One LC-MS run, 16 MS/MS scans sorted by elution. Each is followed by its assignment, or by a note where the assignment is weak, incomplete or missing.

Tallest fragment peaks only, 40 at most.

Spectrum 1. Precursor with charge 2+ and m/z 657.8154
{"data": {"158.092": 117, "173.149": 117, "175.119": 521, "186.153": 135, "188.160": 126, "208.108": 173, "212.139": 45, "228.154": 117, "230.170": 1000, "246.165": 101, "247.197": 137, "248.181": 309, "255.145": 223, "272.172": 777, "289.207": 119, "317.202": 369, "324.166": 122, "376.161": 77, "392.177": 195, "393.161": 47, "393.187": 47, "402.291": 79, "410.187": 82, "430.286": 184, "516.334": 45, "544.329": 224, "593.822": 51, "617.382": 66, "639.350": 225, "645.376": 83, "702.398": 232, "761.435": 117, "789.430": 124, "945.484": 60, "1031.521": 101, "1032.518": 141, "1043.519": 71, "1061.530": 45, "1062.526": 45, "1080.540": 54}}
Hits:
  [TMT6plex]-SLNTGSSS[Phospho]PR (95%)
PTMs: a TMT 6/10/11-plex tag on the N-terminus and phosphorylation on S8; Monoisotopic mass: 1313.6179 Da; Error: -1.3 ppm; Bonds covered: 8 of 9; From protein: TRAF-type zinc finger domain-containing protein 1 (TRAFD1, O14545); Species: Homo sapiens; Order not fixed by the main ion series: S7-S8
Annotated peaks:
  158.092 y1-NH3
  175.119 y1
  230.170 whole tag
  255.145 y2-NH3
  272.172 y2
  289.207 a1
  317.202 b1
  402.291 a2
  430.286 b2
  516.334 a3
  544.329 b3
  617.382 a4
  645.376 b4
  702.398 b5
  761.435 a6
  789.430 b6
  945.484 b8-H3PO4

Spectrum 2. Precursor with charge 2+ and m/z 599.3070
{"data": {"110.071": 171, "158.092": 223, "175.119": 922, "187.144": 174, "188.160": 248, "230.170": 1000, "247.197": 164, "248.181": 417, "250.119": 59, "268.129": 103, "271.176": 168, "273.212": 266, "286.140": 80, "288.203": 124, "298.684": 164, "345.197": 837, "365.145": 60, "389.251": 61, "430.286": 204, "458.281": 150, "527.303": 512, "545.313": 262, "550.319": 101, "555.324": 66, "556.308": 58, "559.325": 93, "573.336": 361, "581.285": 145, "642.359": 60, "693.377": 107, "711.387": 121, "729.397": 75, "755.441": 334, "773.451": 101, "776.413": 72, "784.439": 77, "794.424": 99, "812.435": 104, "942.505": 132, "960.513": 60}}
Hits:
  [TMT6plex]-DIS[Phospho]PSTLR (99%)
PTMs: a TMT 6/10/11-plex tag on the N-terminus and phosphorylation on S3; Monoisotopic mass: 1196.6005 Da; Error: -0.9 ppm; Bonds covered: 6 of 7; From protein: Bcl-2-associated transcription factor 1 (BCLAF1, Q9NYF8); Species: Homo sapiens; Order not fixed by the main ion series: P4-S5
Annotated peaks:
  158.092 y1-NH3
  175.119 y1
  230.170 whole tag
  268.129 PST-H2O internal
  271.176 y2-NH3
  286.140 PST internal
  288.203 y2
  345.197 b1
  389.251 y3
  430.286 a2
  458.281 b2
  527.303 b3-H3PO4
  550.319 p-H3PO4++
  555.324 y5-H2O
  556.308 y5-NH3
  573.336 y5
  642.359 y6-H3PO4
  711.387 b5-H3PO4
  755.441 y7-H3PO4
  812.435 b6-H3PO4

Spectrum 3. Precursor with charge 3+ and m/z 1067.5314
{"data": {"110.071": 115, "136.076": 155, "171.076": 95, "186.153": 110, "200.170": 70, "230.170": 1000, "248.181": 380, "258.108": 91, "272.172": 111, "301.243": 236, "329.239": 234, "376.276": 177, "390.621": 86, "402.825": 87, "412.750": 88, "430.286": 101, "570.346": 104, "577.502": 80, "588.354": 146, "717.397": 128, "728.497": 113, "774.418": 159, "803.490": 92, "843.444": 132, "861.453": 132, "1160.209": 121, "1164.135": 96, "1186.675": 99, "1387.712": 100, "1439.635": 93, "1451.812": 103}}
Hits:
  [TMT6plex]-VTGTEGSSSTLVDYTSTSSTGGS[Phospho]PVRK[TMT6plex] selected as M+1 (45%)
  [TMT6plex]-VTGTEGSSSTLVDYTSTSS[Phospho]TGGSPVRK[TMT6plex] selected as M+1 (10%)
  [TMT6plex]-VTGTEGSSSTLVDYTSTS[Phospho]STGGSPVRK[TMT6plex] selected as M+1 (10%)
  [TMT6plex]-VTGTEGSSSTLVDYTSTSST[Phospho]GGSPVRK[TMT6plex] selected as M+1 (5%)
Localization is not certain.
Annotated peaks, assuming the first:
  136.076 imm. Y
  230.170 whole tag
  301.243 a1
  329.239 b1
  376.276 y1
  430.286 b2
  570.346 b4-H2O
  588.354 b4
  717.397 b5
  728.497 y4
  774.418 b6
  843.444 b7-H2O
  861.453 b7
  1186.675 y10-H3PO4

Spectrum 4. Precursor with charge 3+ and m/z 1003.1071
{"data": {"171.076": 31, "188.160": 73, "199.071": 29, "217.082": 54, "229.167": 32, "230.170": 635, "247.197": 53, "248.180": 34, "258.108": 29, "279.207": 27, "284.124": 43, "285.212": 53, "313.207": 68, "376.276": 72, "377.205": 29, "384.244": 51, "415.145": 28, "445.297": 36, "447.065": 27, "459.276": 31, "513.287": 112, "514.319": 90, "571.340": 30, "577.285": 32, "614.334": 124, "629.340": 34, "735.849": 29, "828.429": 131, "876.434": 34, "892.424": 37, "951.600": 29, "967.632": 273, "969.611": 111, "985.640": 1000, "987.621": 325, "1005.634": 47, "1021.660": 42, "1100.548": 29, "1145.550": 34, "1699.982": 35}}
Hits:
  [TMT6plex]-M[Oxidation]AETVDT[Phospho]SEMVNGATEQRTSS[Phospho]K[TMT6plex] selected as M+1 (10%)
  [TMT6plex]-M[Oxidation]AETVDTS[Phospho]EMVNGATEQRTSS[Phospho]K[TMT6plex] selected as M+1 (10%)
  [TMT6plex]-M[Oxidation]AETVDT[Phospho]S[Phospho]EMVN[Deamidated]GATEQRTSSK[TMT6plex] (10%)
  [TMT6plex]-M[Oxidation]AETVDTSEMVNGAT[Phospho]EQRTSS[Phospho]K[TMT6plex] selected as M+1 (5%)
Annotated peaks, assuming the first:
  230.170 whole tag
  376.276 y1
  377.205 b1
  384.244 b2-CH4SO
  445.297 y2-H3PO4
  459.276 y6-H3PO4++
  513.287 b3-CH4SO
  577.285 b3
  614.334 b4-CH4SO
  735.849 y11-NH3++
  828.429 b6-CH4SO
  892.424 b6

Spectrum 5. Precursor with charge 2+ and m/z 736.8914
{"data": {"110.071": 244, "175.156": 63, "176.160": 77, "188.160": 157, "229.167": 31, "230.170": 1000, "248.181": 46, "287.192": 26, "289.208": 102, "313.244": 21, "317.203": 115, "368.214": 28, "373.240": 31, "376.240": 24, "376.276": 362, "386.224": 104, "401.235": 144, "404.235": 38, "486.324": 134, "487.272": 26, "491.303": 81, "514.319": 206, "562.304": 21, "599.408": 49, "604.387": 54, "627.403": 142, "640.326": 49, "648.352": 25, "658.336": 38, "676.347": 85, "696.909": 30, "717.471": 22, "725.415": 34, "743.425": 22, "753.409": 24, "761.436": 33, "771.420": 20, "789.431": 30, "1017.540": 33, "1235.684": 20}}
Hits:
  [TMT6plex]-SST[Phospho]GNLLDK[TMT6plex] (90%)
  [TMT6plex]-SS[Phospho]TGNLLDK[TMT6plex] (10%)
Localization is not certain.
PTMs: a TMT 6/10/11-plex tag on the N-terminus, phosphorylation on T3 and a TMT 6/10/11-plex tag on K9; Monoisotopic mass: 1471.7689 Da; Error: -0.5 ppm; Bonds covered: 6 of 8; From protein: BAR/IMD domain-containing adapter protein 2 (BAIAP2, Q9UQB8); Species: Homo sapiens; Order not fixed by the main ion series: T3-N5
Annotated peaks, assuming the first:
  230.170 whole tag
  289.208 a1
  317.203 b1
  376.240 a2
  376.276 y1
  386.224 b2-H2O
  404.235 b2
  487.272 b3-H3PO4
  491.303 y2
  604.387 y3
  658.336 b5-H3PO4
  717.471 y4
  771.420 b6-H3PO4

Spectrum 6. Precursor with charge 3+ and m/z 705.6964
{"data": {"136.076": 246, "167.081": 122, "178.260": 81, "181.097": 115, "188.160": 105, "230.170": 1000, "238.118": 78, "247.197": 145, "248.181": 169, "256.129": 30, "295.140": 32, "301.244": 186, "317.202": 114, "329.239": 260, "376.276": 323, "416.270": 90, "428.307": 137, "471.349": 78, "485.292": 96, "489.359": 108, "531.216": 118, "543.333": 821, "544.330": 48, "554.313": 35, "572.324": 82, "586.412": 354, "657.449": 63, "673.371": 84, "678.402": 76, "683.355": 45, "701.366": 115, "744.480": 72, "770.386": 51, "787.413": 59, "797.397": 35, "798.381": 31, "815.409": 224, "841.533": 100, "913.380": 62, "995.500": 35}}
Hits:
  [TMT6plex]-SVS[Phospho]SENPTYPSAPLK[TMT6plex] (65%)
  [TMT6plex]-SVSS[Phospho]ENPTYPSAPLK[TMT6plex] (30%)
Localization is not certain.
From protein: SH3 domain-containing protein 19 (SH3D19, Q5HYK7); Species: Homo sapiens
Annotated peaks, assuming the first:
  136.076 imm. Y
  230.170 whole tag
  238.118 PSA-H2O internal
  256.129 PSA internal
  317.202 b1
  376.276 y1
  416.270 b2
  471.349 y2-H2O
  485.292 b3-H3PO4
  489.359 y2
  572.324 b4-H3PO4
  586.412 y3
  657.449 y4
  701.366 b5-H3PO4
  744.480 y5
  815.409 b6-H3PO4
  841.533 y6
  913.380 b6

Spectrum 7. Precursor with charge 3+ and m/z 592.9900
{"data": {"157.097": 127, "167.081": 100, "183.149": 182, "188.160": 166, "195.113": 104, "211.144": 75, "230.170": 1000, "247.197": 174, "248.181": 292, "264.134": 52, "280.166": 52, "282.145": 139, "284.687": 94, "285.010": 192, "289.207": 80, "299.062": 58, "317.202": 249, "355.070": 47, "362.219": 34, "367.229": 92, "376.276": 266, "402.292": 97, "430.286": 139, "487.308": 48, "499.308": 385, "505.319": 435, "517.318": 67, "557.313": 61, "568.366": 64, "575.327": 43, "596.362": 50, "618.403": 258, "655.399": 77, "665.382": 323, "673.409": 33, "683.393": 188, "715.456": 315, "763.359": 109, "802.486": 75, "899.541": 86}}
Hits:
  [TMT6plex]-SLS[Phospho]PSPPSPLEK[TMT6plex] (50%)
  [TMT6plex]-SLSPS[Phospho]PPSPLEK[TMT6plex] (50%)
Localization is not certain.
From protein: Microtubule-associated protein 1B (MAP1B, P46821); Species: Homo sapiens
Annotated peaks, assuming the first:
  183.149 PL-CO internal
  195.113 PP internal
  211.144 PL internal
  230.170 whole tag
  264.134 PSP-H2O internal
  282.145 PSP internal
  289.207 a1
  317.202 b1
  376.276 y1
  402.292 a2
  430.286 b2
  487.308 y2-H2O
  499.308 b3-H3PO4
  505.319 y2
  596.362 b4-H3PO4
  618.403 y3
  683.393 b5-H3PO4
  715.456 y4
  763.359 b5-H2O
  802.486 y5
  899.541 y6

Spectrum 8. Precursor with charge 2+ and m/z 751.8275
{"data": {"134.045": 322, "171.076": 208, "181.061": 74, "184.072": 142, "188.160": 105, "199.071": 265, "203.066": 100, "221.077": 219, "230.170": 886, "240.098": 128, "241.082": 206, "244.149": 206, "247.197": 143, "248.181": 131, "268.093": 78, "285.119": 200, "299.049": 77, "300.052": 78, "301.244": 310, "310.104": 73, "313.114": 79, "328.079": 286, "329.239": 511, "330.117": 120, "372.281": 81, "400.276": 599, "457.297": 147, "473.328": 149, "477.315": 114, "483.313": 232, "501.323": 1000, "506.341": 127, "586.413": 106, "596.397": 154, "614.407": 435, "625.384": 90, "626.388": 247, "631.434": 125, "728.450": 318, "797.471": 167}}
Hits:
  [TMT6plex]-VATLNS[Phospho]EEESD (95%)
PTMs: a TMT 6/10/11-plex tag on the N-terminus and phosphorylation on S6; Monoisotopic mass: 1501.6388 Da; Error: +1.1 ppm; Bonds covered: 7 of 10; From protein: Vigilin (HDLBP, Q00341); Species: Homo sapiens; Order not fixed by the main ion series: S6-E9
Annotated peaks:
  134.045 y1
  203.066 y2-H2O
  221.077 y2
  230.170 whole tag
  301.244 a1
  329.239 b1
  372.281 a2
  400.276 b2
  473.328 a3
  483.313 b3-H2O
  501.323 b3
  586.413 a4
  596.397 b4-H2O
  614.407 b4
  728.450 b5
  797.471 b6-H3PO4

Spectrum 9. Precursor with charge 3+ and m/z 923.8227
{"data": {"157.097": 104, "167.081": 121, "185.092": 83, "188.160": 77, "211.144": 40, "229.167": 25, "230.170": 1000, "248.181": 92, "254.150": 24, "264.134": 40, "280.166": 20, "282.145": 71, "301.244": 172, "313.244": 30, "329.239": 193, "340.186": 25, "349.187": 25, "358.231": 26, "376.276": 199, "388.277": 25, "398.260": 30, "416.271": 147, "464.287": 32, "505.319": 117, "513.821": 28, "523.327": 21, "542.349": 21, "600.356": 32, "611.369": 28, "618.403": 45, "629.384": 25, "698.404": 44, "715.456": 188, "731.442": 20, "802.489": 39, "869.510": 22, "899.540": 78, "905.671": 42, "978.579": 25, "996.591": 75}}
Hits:
  [TMT6plex]-VSPSK[TMT6plex]S[Phospho]PSLSPS[Phospho]PPSPLEK[TMT6plex] selected as M+1 (50%)
  [TMT6plex]-VSPSK[TMT6plex]S[Phospho]PSLS[Phospho]PSPPSPLEK[TMT6plex] selected as M+1 (35%)
  [TMT6plex]-VSPSK[TMT6plex]SPSLS[Phospho]PS[Phospho]PPSPLEK[TMT6plex] selected as M+1 (5%)
  [TMT6plex]-VSPSK[TMT6plex]S[Phospho]PS[Phospho]LSPSPPSPLEK[TMT6plex] selected as M+1 (5%)
Localization is not certain.
From protein: Microtubule-associated protein 1B (MAP1B, P46821); Species: Homo sapiens
Annotated peaks, assuming the first:
  157.097 SP-CO internal
  167.081 SP-H2O internal
  185.092 SP internal
  211.144 PL internal
  230.170 whole tag
  264.134 PPS-H2O internal
  282.145 PPS internal
  301.244 a1
  329.239 b1
  340.186 PLE internal
  358.231 y4++
  376.276 y1
  388.277 a2
  398.260 b2-H2O
  416.271 b2
  505.319 y2
  513.821 b6-H3PO4++
  542.349 PSK[TMT6plex] internal
  600.356 b4
  618.403 y3
  629.384 SPSK[TMT6plex] internal
  715.456 y4
  802.489 y5
  899.540 y6
  978.579 y7-H2O
  996.591 y7

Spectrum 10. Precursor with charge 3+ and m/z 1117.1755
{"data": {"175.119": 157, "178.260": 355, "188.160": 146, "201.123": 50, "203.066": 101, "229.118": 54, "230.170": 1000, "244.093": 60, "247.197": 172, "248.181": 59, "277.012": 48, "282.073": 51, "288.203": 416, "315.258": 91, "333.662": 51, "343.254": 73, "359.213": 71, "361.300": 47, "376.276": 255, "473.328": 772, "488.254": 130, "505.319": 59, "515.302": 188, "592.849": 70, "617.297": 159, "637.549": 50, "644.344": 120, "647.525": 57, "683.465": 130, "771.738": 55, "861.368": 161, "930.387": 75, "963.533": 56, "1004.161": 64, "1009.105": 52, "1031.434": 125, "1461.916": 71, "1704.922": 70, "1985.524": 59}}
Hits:
  [TMT6plex]-EEEEDS[Phospho]TIEASDQVSDDTVEM[Oxidation]PLPK[TMT6plex] selected as M+2 (45%)
  [TMT6plex]-EEEEDST[Phospho]IEASDQVSDDTVEM[Oxidation]PLPK[TMT6plex] selected as M+2 (15%)
  [TMT6plex]-EEEEDSTIEASDQVS[Phospho]DDTVEM[Oxidation]PLPK[TMT6plex] selected as M+2 (10%)
  [TMT6plex]-EEEEDSTIEAS[Phospho]DQVSDDTVEM[Oxidation]PLPK[TMT6plex] selected as M+2 (10%)
Localization is not certain.
Annotated peaks, assuming the first:
  230.170 whole tag
  359.213 b1
  376.276 y1
  473.328 y2
  488.254 b2
  617.297 b3
  683.465 y4
  861.368 b5
  930.387 b6-H3PO4
  1031.434 b7-H3PO4

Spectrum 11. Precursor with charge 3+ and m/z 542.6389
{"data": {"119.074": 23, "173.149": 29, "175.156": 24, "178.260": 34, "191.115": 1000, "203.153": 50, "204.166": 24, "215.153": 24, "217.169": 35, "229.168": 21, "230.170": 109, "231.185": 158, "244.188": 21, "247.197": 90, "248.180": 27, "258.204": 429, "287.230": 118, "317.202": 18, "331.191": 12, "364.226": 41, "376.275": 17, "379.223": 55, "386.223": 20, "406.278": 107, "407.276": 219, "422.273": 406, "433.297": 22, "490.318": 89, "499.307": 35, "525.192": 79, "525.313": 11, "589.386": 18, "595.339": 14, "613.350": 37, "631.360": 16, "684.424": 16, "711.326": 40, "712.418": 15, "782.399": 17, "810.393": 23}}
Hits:
  [TMT6plex]-SS[Phospho]LNVLNVGGK[TMT6plex] (90%)
PTMs: a TMT 6/10/11-plex tag on the N-terminus, phosphorylation on S2 and a TMT 6/10/11-plex tag on K11; Monoisotopic mass: 1624.8955 Da; Error: -0.4 ppm; Bonds covered: 7 of 10; Order not fixed by the main ion series: S2-N4, L6-N7
Annotated peaks:
  230.170 whole tag
  317.202 b1
  376.275 y1
  386.223 b2-H3PO4
  433.297 y2
  490.318 y3
  499.307 b3-H3PO4
  589.386 y4
  613.350 b4-H3PO4
  711.326 b4
  712.418 b5-H3PO4
  782.399 a5
  810.393 b5

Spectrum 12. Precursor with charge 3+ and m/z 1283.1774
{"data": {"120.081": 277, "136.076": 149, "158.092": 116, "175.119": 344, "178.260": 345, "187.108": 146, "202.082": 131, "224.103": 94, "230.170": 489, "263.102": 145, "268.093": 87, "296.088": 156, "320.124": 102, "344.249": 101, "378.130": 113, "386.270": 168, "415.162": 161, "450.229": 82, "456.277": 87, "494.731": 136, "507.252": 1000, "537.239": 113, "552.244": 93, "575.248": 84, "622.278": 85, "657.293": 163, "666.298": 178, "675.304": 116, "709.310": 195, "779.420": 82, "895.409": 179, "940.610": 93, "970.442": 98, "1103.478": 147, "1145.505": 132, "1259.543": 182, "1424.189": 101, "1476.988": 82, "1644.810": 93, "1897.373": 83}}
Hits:
  [TMT6plex]-RSS[Phospho]SEDDDLDVES[Phospho]DFDDASINSYSVSDGSTSR selected as M+1 (20%)
  [TMT6plex]-RSS[Phospho]SEDDDLDVESDFDDAS[Phospho]INSYSVSDGSTSR selected as M+1 (15%)
  [TMT6plex]-RSSS[Phospho]EDDDLDVES[Phospho]DFDDASINSYSVSDGSTSR selected as M+1 (15%)
  [TMT6plex]-RSSS[Phospho]EDDDLDVESDFDDAS[Phospho]INSYSVSDGSTSR selected as M+1 (15%)
Localization is not certain.
Annotated peaks, assuming the first:
  120.081 imm. F
  136.076 imm. Y
  158.092 y1-NH3
  175.119 y1
  187.108 SV internal
  202.082 NS internal
  230.170 whole tag
  263.102 DF internal
  378.130 DFD internal
  386.270 b1
  450.229 y4
  456.277 b2-NH3
  494.731 b7-H3PO4++
  507.252 y5
  552.244 b8-H3PO4++
  622.278 y6
  666.298 b10-H3PO4++
  709.310 y7
  895.409 y9
  1103.478 b8-H3PO4
  1145.505 y11
  1259.543 y12

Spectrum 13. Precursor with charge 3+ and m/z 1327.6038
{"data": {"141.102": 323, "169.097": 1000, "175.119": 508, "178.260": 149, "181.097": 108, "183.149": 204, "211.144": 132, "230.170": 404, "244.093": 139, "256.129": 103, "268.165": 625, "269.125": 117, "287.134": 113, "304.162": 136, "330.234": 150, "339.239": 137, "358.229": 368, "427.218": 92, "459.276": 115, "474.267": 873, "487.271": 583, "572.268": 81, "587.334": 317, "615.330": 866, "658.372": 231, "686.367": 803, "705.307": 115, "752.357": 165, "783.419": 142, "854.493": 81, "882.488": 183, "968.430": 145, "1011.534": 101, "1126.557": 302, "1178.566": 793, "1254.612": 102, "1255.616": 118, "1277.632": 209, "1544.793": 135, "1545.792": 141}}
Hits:
  [TMT6plex]-QEQAPVEDAGPTGANEDDS[Phospho]DVPAVVPLSEYDAVER selected as M+2 (55%)
  [TMT6plex]-QEQAPVEDAGPT[Phospho]GANEDDSDVPAVVPLSEYDAVER selected as M+2 (40%)
  [TMT6plex]-QEQAPVEDAGPTGAN[Deamidated]EDDS[Phospho]DVPAVVPLSEYDAVER selected as M+1 (5%)
From protein: A-kinase anchor protein 12 (AKAP12, Q02952); Species: Homo sapiens
Annotated peaks, assuming the first:
  141.102 AP-CO internal
  169.097 AP internal
  175.119 y1
  183.149 PL-CO internal
  211.144 PL internal
  230.170 whole tag
  244.093 NE internal
  256.129 GPT internal
  268.165 APV internal
  287.134 y2-NH3
  304.162 y2
  330.234 a1
  358.229 b1
  427.218 PLSE internal
  459.276 a2
  474.267 y4
  487.271 b2
  572.268 y5-NH3
  587.334 a3
  615.330 b3
  658.372 a4
  686.367 b4
  705.307 PLSEYD internal
  752.357 y6
  783.419 b5
  854.493 a6
  882.488 b6
  968.430 y8
  1011.534 b7
  1126.557 b8
  1178.566 y10
  1254.612 b10
  1255.616 b10 M+1
  1277.632 y11
  1544.793 y14
  1545.792 y14 M+1

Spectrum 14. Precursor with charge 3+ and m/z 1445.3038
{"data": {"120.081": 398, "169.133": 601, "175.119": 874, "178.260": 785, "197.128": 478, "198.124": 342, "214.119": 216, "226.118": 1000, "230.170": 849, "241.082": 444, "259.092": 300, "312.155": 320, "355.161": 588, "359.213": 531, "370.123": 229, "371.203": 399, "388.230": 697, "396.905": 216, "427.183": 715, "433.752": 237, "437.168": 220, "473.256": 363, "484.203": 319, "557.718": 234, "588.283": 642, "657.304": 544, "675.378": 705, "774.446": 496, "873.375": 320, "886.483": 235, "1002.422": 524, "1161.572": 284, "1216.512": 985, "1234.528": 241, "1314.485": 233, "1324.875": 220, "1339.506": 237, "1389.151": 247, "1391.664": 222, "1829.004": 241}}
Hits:
  [TMT6plex]-ENDS[Phospho]SEEVDVFQGSSPVDDIPQEETEEEEVSTVNVR selected as M+1 (50%)
  [TMT6plex]-ENDSS[Phospho]EEVDVFQGSSPVDDIPQEETEEEEVSTVNVR selected as M+1 (35%)
Localization is not certain.
From protein: Sister chromatid cohesion protein PDS5 homolog B (PDS5B, Q9NTI5); Species: Homo sapiens
Annotated peaks, assuming the first:
  120.081 imm. F
  169.133 PV-CO internal
  175.119 y1
  197.128 PV internal
  198.124 PQ-CO internal
  214.119 VN internal
  226.118 PQ internal
  230.170 whole tag
  241.082 EE-H2O internal
  259.092 EE internal
  312.155 PVD internal
  355.161 PQE internal
  359.213 b1
  371.203 y3-NH3
  388.230 y3
  427.183 PVDD internal
  473.256 b2
  484.203 PQEE internal
  588.283 b3
  657.304 b4-H3PO4
  675.378 y6
  774.446 y7
  873.375 b6-H3PO4
  1002.422 b7-H3PO4
  1161.572 y10
  1216.512 b9-H3PO4
  1314.485 b9
  1391.664 y12

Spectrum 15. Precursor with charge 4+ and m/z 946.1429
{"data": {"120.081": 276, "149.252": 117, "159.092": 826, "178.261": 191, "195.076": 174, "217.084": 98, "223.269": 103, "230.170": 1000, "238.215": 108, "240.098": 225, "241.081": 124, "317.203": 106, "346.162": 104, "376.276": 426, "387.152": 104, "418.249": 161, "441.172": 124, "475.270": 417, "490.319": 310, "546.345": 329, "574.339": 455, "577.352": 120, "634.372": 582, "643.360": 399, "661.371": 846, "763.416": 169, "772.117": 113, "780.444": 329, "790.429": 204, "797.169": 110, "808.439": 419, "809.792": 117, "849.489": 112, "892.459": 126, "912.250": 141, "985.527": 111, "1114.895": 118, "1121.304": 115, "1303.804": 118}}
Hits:
  [TMT6plex]-STGVSFWT[Phospho]QDSDENEQEQQS[Phospho]DTEEGSNK[TMT6plex] selected as M+1 (25%)
  [TMT6plex]-STGVSFWT[Phospho]QDS[Phospho]DENEQEQQSDTEEGSNK[TMT6plex] selected as M+1 (25%)
  [TMT6plex]-STGVSFWTQDS[Phospho]DENEQEQQS[Phospho]DTEEGSNK[TMT6plex] selected as M+1 (15%)
  [TMT6plex]-STGVSFWT[Phospho]QDSDENEQEQQSDT[Phospho]EEGSNK[TMT6plex] selected as M+1 (10%)
Localization is not certain.
Annotated peaks, assuming the first:
  120.081 imm. F
  159.092 imm. W
  217.084 DT internal
  230.170 whole tag
  317.203 b1
  376.276 y1
  387.152 EQE internal
  418.249 b2
  475.270 b3
  490.319 y2
  546.345 a4
  574.339 b4
  577.352 y3
  634.372 y4
  643.360 b5-H2O
  661.371 b5
  763.416 y5
  780.444 a6
  790.429 b6-H2O
  808.439 b6
  892.459 y6

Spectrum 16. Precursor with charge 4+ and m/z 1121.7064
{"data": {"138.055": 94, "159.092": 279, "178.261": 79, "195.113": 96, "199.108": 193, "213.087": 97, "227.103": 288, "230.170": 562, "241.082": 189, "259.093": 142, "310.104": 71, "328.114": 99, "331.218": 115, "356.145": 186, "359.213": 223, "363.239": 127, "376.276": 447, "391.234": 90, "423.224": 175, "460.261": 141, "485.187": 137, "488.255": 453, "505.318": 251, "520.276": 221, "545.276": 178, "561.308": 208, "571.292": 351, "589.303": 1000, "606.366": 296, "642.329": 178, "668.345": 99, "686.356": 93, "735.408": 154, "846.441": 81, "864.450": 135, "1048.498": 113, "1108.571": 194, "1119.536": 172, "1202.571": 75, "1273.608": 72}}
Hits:
  [TMT6plex]-EETPPPVEPEEEEDT[Phospho]EDAGLDDWEAM[Oxidation]AS[Phospho]DEETEK[TMT6plex] selected as M+1 (90%)
PTMs: a TMT 6/10/11-plex tag on the N-terminus, phosphorylation on T15, oxidation on M26, phosphorylation on S28 and a TMT 6/10/11-plex tag on K34; Monoisotopic mass: 4481.7960 Da; Bonds covered: 10 of 33; From protein: Eukaryotic translation initiation factor 5B (EIF5B, O60841); Species: Homo sapiens; Order not fixed by the main ion series: P5-E8, P9-D29
Annotated peaks:
  159.092 imm. W
  195.113 PP internal
  199.108 TP internal
  227.103 EP internal
  230.170 whole tag
  241.082 EE-H2O internal
  259.093 EE internal
  331.218 a1
  356.145 EPE internal
  359.213 b1
  376.276 y1
  391.234 PPPV internal
  423.224 PPVE internal
  460.261 a2
  485.187 EPEE internal
  488.255 b2
  505.318 y2
  520.276 PPPVE internal
  561.308 a3
  571.292 b3-H2O
  589.303 b3
  606.366 y3
  668.345 b4-H2O
  686.356 b4
  735.408 y4
  846.441 y5-H2O
  864.450 y5
  1048.498 y7-H3PO4
  1108.571 b8
  1119.536 y8-H3PO4

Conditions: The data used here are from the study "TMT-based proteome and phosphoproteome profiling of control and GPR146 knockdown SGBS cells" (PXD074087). The sample was prepared from Homo sapiens. Urea lysis, TCEP/chloroacetamide, Lys-C/trypsin digestion, HLB desalting; TiO2 phosphopeptide enrichment; TMT6plex labelling, pooling, high-pH RP fractionation; nLC1000 with 50 cm EasySpray C18, 70 min gradient, Orbitrap Fusion Lumos DDA positive mode, HCD. Sample conditions: strain: SGBS; material: preadipocyte cells; extract: TiO2-enriched phosphopeptides; multiplexed conditions: control and GPR146 knockdown, 3 replicates each. Proteins were subjected to digestion with trypsin. The peptide ions were fragmented by HCD; the mass spectrometer was Orbitrap Fusion Lumos.